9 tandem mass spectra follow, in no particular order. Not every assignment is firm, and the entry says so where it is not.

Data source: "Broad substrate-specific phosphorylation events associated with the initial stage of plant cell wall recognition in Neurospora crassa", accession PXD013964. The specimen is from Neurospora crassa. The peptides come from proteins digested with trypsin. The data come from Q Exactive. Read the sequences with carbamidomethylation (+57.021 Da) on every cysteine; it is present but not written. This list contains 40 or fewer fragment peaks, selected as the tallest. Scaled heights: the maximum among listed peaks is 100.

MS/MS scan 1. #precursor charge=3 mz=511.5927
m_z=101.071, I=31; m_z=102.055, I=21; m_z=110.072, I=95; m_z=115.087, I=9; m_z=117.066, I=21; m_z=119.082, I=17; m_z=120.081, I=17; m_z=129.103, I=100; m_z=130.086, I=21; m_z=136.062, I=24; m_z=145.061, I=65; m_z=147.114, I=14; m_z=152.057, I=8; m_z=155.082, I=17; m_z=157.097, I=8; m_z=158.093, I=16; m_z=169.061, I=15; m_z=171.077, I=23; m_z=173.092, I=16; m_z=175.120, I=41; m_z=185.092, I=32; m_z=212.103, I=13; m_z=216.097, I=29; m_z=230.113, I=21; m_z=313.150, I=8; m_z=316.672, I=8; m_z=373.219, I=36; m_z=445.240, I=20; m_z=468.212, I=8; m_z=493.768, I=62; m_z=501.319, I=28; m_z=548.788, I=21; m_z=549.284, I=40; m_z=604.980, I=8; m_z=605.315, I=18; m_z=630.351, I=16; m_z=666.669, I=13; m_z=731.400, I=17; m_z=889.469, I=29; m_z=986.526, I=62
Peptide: SGATTQPSATEKPTR with an M+1 precursor
Certainty: 90%
Close rivals: SGATTQ[Deamidated]PSATEKPTR, 10%
Either deamidation, or the instrument picked a heavier isotope.
Matched intensity: 63%; Bonds covered: 9 of 14; Taxon: Neurospora crassa; Observed mass: 1531.756 Da (M+1 peak); Order not shown by the fragments: S1-G2, T4-Q6, S8-A9, P13-T14
Peaks accounted for, taking the likeliest candidate: 175.120 = y1, 373.219 = y3, 501.319 = y4, 630.351 = y5, 731.400 = y6, 889.469 = y8, 445.240 = y8 2+, 986.526 = y9, 493.768 = y9 2+, 145.061 = b2, 216.097 = b3, 158.093 = y1-NH3, 548.788 = y10-H2O 2+, 549.284 = y10-NH3 2+, 117.066 = a2, 155.082 = int(AT-H2O), 157.097 = int(PS-CO), 173.092 = int(AT), 185.092 = int(PS), 212.103 = int(TQ-H2O), 230.113 = int(TQ), 313.150 = int(QPS), 101.071 = Imm-Q, 102.055 = Imm-E

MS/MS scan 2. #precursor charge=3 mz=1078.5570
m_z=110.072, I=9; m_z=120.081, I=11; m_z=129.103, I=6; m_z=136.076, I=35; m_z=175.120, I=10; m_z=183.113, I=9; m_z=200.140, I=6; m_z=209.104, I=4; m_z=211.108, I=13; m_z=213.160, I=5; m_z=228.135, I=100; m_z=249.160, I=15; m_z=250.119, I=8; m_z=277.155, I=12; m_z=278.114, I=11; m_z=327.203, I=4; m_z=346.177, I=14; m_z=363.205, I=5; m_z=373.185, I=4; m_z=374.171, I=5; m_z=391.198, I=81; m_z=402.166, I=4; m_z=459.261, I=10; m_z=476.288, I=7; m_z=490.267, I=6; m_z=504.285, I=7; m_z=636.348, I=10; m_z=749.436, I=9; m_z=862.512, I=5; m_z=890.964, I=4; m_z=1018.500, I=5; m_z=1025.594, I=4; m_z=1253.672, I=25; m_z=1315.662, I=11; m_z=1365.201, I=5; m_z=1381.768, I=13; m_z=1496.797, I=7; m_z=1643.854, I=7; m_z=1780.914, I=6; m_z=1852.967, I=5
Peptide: LNYLVGDQTYTIAHFDKPMYILGYLQR with an M+1 precursor
Certainty: 99%
Matched intensity: 90%; Bonds covered: 14 of 26; Taxon: Neurospora crassa; Observed mass: 3232.649 Da (M+1 peak); Order not shown by the fragments: L1-N2, G6-A13, P18-M19, G23-Q26
Peaks accounted for: 175.120 = y1, 636.348 = y5, 749.436 = y6, 862.512 = y7, 1025.594 = y8, 1253.672 = y10, 1381.768 = y11, 1496.797 = y12, 1643.854 = y13, 1780.914 = y14, 890.964 = y14 2+, 1315.662 = y22 2+, 1365.201 = y23 2+, 228.135 = b2, 391.198 = b3, 504.285 = b4, 211.108 = b2-NH3, 373.185 = b3-H2O, 374.171 = b3-NH3, 200.140 = a2, 363.205 = a3, 476.288 = a4, 209.104 = int(AH), 213.160 = int(LV), 249.160 = int(YL-CO), 250.119 = int(NY-CO), 277.155 = int(YL), 278.114 = int(NY), 402.166 = int(GDQT), 490.267 = int(NYLV), 110.072 = Imm-H, 120.081 = Imm-F, 136.076 = Imm-Y

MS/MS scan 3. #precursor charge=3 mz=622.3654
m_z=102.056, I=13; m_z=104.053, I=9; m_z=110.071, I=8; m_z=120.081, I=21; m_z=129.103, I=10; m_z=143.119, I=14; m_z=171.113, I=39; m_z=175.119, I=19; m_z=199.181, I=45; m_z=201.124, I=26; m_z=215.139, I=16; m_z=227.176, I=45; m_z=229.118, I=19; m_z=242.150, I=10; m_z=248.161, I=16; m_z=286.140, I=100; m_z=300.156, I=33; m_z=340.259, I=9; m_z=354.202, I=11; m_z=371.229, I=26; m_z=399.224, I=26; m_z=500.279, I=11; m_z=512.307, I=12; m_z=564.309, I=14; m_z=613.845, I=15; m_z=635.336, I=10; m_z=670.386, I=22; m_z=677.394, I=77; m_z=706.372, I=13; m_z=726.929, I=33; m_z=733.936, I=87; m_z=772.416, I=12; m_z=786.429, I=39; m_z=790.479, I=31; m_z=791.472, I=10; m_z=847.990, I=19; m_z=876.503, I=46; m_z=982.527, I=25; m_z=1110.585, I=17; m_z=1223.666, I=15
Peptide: LGDILILQGR[Methyl]PCQVIR
Certainty: 90%
Precursor mass error: +1.4 ppm; Matched intensity: 73%; Bonds covered: 9 of 15; Taxon: Neurospora crassa; Observed mass: 1864.074 Da; Order not shown by the fragments: G9-R10, P11-I15
Peaks accounted for: 175.119 = y1, 772.416 = y6, 500.279 = y8 2+, 564.309 = y9 2+, 677.394 = y11 2+, 733.936 = y12 2+, 790.479 = y13 2+, 847.990 = y14 2+, 876.503 = y15 2+, 171.113 = b2, 286.140 = b3, 399.224 = b4, 512.307 = b5, 982.527 = y8-NH3, 1110.585 = y9-NH3, 1223.666 = y10-NH3, 143.119 = a2, 371.229 = a4, 199.181 = int(IL-CO), 201.124 = int(DI-CO), 227.176 = int(IL), 229.118 = int(DI), 242.150 = int(LQ), 340.259 = int(ILI)

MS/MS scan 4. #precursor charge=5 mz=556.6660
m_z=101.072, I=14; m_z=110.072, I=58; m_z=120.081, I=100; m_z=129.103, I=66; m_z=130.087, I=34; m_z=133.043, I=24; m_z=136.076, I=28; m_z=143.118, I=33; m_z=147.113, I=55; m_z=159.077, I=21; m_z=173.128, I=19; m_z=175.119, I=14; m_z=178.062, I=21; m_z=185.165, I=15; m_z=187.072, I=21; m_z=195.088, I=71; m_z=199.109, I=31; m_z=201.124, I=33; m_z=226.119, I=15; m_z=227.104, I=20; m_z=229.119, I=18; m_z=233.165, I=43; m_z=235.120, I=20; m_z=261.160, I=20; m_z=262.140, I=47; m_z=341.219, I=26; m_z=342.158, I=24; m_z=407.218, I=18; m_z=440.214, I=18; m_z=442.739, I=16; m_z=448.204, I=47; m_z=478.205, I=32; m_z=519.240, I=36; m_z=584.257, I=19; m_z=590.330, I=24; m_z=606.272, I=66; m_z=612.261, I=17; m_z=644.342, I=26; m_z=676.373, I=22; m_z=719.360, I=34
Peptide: GHFQNASGCLFHPHQDLILSAGEDK with an M+1 precursor
Certainty: 80%
Close rivals: GHFQNASGCLFHPHQ[Deamidated]DLILSAGEDK, 5%; something else, 15%
Either deamidation, or the instrument picked a heavier isotope.
Taxon: Neurospora crassa; Observed mass: 2778.294 Da (M+1 peak)
Peaks accounted for, taking the likeliest candidate: 147.113 = y1, 262.140 = y2, 448.204 = y4, 519.240 = y5, 606.272 = y6, 719.360 = y7, 195.088 = b2, 342.158 = b3, 584.257 = b5, 129.103 = y1-H2O, 130.087 = y1-NH3, 159.077 = int(AS), 173.128 = int(LS-CO), 187.072 = int(GE), 201.124 = int(LS), 229.119 = int(DL), 233.165 = int(LF-CO), 235.120 = int(HP), 261.160 = int(LF), 478.205 = int(PHQD), 101.072 = Imm-Q, 110.072 = Imm-H, 120.081 = Imm-F, 133.043 = Imm-C(cam)

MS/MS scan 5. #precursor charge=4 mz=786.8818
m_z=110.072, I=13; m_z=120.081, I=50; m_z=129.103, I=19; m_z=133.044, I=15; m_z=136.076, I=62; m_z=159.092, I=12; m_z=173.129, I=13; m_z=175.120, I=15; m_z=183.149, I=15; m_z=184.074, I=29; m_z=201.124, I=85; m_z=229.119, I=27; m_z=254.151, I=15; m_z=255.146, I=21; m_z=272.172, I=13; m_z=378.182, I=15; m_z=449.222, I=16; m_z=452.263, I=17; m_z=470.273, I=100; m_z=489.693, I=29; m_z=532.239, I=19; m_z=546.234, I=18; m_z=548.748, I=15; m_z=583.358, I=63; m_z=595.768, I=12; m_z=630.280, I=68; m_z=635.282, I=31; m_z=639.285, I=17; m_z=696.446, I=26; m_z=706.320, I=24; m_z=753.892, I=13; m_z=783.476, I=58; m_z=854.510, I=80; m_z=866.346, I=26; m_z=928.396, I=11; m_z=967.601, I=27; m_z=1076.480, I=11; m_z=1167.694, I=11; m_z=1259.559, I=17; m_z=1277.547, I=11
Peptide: DIAGVDDTLDKLLHEVWFPLCAGEACAK with an M+1 precursor
Certainty: 90%
Matched intensity: 31%; Bonds covered: 8 of 27; Taxon: Neurospora crassa; Observed mass: 3143.498 Da (M+1 peak); Order not shown by the fragments: D1-I2, A3-H14, E15-F18, P19-L20, G23-E24, C26-K28
Peaks accounted for: 378.182 = y3, 449.222 = y4, 635.282 = y6, 706.320 = y7, 866.346 = y8, 1076.480 = y10, 229.119 = b2, 753.892 = b14 2+, 129.103 = y1-H2O, 201.124 = a2, 110.072 = Imm-H, 120.081 = Imm-F, 133.044 = Imm-C(cam), 159.092 = Imm-W

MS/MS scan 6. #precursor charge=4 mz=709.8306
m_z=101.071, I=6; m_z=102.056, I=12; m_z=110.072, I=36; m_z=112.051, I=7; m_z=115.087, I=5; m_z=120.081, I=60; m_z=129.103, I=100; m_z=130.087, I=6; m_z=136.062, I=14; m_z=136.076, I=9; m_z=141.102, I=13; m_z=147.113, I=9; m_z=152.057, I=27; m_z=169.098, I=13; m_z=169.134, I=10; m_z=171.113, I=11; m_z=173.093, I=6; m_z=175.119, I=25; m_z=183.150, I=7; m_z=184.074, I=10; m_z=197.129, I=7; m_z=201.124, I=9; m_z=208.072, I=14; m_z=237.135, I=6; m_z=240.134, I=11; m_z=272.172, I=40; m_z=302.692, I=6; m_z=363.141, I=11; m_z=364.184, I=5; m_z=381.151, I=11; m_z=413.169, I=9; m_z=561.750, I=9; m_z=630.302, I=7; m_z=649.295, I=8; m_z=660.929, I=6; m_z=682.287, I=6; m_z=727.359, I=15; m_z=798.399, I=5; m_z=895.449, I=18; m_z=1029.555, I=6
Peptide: ENHVEFKDEKEDTLKPAPTMGS[Phospho]PR with an M+1 precursor
Certainty: 85%
Close rivals: ENHVEFKDEKEDTLKPAPT[Phospho]MGSPR with an M+1 precursor, 5%
Positional isomers that this scan does not fully resolve.
Matched intensity: 48%; Bonds covered: 4 of 23; Taxon: Neurospora crassa; Observed mass: 2835.293 Da (M+1 peak); Order not shown by the fragments: E1-H3, V4-A17, P18-S22
Peaks accounted for, taking the likeliest candidate: 175.119 = y1, 272.172 = y2, 413.169 = y7 2+, 381.151 = b3, 630.302 = y6-H3PO4, 727.359 = y7-H3PO4, 364.184 = y7-H3PO4 2+, 798.399 = y8-H3PO4, 895.449 = y9-H3PO4, 363.141 = b3-H2O, 102.056 = a1, 141.102 = int(PA-CO), 169.098 = int(PA), 237.135 = int(HV), 110.072 = Imm-H, 120.081 = Imm-F

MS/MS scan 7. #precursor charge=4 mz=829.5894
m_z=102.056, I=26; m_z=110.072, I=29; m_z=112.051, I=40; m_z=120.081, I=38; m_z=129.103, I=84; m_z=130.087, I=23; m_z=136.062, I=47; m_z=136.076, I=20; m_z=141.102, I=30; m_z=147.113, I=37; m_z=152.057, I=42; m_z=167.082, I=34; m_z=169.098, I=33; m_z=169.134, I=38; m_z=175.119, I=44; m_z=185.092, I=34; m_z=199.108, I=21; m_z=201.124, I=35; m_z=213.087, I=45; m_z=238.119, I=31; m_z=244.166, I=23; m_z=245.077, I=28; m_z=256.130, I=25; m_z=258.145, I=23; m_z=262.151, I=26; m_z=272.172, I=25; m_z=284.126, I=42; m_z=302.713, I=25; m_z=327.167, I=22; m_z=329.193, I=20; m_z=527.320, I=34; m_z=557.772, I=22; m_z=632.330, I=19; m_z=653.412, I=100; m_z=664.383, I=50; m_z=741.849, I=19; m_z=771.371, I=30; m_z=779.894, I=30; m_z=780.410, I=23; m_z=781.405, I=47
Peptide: no confident match
Observed mass: 3314.328 Da

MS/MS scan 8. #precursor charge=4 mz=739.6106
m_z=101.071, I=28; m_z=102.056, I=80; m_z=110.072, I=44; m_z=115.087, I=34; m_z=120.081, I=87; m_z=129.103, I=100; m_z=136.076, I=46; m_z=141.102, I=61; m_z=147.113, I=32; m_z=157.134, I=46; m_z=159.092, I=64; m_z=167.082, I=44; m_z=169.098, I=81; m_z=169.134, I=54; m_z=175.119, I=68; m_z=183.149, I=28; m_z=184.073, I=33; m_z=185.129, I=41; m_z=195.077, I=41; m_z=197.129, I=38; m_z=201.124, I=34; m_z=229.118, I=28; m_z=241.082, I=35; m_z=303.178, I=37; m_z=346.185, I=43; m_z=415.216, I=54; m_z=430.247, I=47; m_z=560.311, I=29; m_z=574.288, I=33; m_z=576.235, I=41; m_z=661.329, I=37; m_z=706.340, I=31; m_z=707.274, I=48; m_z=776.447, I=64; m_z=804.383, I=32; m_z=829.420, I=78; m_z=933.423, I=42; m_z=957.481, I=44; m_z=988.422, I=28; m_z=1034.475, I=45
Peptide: AAAAAHIGLPATSTWGTGS[Phospho]PVGAPASGSPWK with an M+1 precursor
Certainty: 25%
Close rivals: AAAAAHIGLPATS[Phospho]TWGTGSPVGAPASGSPWK with an M+1 precursor, 15%; AAAAAHIGLPAT[Phospho]STWGTGSPVGAPASGSPWK with an M+1 precursor, 10%; AAAAAHIGLPATST[Phospho]WGTGSPVGAPASGSPWK with an M+1 precursor, 5%; something else, 45%
Positional isomers that this scan does not fully resolve.
Observed mass: 2954.413 Da (M+1 peak)
Peaks accounted for, taking the likeliest candidate: 147.113 = y1, 430.247 = y3, 574.288 = y5, 661.329 = y6, 829.420 = y8, 415.216 = y8 2+, 957.481 = y10, 776.447 = b9, 129.103 = y1-H2O, 115.087 = a2, 110.072 = Imm-H, 159.092 = Imm-W

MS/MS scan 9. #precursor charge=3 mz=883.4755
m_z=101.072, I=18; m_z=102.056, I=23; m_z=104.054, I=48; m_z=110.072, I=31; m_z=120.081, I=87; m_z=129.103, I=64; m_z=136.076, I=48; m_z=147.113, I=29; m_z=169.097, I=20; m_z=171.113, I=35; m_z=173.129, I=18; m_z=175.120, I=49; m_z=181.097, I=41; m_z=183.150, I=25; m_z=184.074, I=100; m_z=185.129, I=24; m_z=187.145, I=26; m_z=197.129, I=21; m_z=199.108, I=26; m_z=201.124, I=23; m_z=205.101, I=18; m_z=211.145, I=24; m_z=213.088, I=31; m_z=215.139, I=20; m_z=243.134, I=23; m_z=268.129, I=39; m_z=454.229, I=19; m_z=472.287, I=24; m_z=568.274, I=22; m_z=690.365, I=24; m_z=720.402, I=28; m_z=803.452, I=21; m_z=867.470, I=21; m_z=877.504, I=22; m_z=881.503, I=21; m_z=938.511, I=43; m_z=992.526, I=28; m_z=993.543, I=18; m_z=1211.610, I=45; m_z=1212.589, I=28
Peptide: GLSK[Methyl]PLLE[Methyl]LM[Oxidation]PTLGTDAFTFSPIR
Certainty: 30%
Close rivals: something else, 70%
Observed mass: 2647.405 Da
Peaks accounted for: 175.120 = y1, 472.287 = y4, 720.402 = y6, 867.470 = y7, 938.511 = y8, 1211.610 = y11, 171.113 = b2, 104.054 = Imm-M, 120.081 = Imm-F